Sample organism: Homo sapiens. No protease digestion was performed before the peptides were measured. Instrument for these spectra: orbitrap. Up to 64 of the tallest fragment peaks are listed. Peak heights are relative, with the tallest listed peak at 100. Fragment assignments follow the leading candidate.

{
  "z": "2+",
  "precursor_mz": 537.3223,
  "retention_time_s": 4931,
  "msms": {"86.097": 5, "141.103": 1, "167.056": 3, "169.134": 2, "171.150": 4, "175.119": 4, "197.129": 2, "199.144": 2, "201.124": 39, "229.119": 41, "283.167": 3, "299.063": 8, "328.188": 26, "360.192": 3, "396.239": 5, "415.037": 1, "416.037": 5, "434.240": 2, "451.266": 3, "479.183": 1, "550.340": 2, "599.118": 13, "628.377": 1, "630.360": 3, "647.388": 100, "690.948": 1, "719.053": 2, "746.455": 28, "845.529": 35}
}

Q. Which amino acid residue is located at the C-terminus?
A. R (arginine).

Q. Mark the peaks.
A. 175.119 [y(1) +R], 451.266 [y(3) +YL], 550.340 [y(4) +V], 647.388 [y(5) +P], 746.455 [y(6) +V], 845.529 [y(7) +V], 229.119 [b(2) +DI], 328.188 [b(3) +V], 434.240 [y(3)-17], 630.360 [y(5)-17], 201.124 [a(2)], 169.134 [internal-VP-28], 171.150 [internal-VV-28], 197.129 [internal-VP], 199.144 [internal-VV], 360.192 [internal-PVY], 86.097 [imm. L/I]

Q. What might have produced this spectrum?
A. DIVVPVYLR
Reliability: 99%

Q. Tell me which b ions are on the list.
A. b2 and b3.